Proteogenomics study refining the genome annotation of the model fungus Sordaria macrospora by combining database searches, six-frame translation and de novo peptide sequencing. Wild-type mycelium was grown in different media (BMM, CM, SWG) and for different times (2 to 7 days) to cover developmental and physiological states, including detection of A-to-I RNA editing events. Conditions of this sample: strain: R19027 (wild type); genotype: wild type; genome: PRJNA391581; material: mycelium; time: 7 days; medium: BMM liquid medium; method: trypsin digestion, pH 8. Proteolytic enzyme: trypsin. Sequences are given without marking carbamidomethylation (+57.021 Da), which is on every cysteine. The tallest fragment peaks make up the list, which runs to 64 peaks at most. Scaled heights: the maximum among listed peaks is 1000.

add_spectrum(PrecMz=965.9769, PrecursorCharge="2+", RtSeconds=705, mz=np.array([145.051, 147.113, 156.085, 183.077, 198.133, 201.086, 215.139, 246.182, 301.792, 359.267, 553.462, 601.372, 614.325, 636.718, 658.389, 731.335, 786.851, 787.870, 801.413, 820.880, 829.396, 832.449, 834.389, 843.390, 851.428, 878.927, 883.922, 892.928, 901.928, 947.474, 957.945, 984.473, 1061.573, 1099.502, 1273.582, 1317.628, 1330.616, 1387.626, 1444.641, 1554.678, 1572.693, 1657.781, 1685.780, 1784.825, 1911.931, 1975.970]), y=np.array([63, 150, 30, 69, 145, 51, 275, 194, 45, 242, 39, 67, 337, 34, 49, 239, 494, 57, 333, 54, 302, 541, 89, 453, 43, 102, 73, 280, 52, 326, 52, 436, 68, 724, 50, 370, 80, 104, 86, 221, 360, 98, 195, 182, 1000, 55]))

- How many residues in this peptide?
  Length: 19 residues.

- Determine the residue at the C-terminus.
  Lysine (K)

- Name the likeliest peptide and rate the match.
  1. (+42.01)-SAEKRPASDDSSGGGQLVK, 99%

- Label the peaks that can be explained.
  147.11 y1, 183.08 b2-H2O, 201.09 b2, 246.18 y2, 359.27 y3, 601.37 y6, 614.33 b5, 658.39 y7, 786.85 b16^2, 801.41 y16^2, 832.45 y9, 834.39 b17-H2O^2, 843.39 b17^2, 851.43 b8-H2O, 883.92 b18-H2O^2, 892.93 b18^2, 947.47 y10, 984.47 b9, 1099.50 b10, 1273.58 b12, 1317.63 y14, 1387.63 b14, 1444.64 b15, 1554.68 b16-H2O, 1572.69 b16, 1657.78 a17, 1685.78 b17, 1784.83 b18

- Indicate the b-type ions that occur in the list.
  b2, b5, b9, b10, b12, b14, b15, b16, b17 and b18.

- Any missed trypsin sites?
  Count: 1. Location: after K4.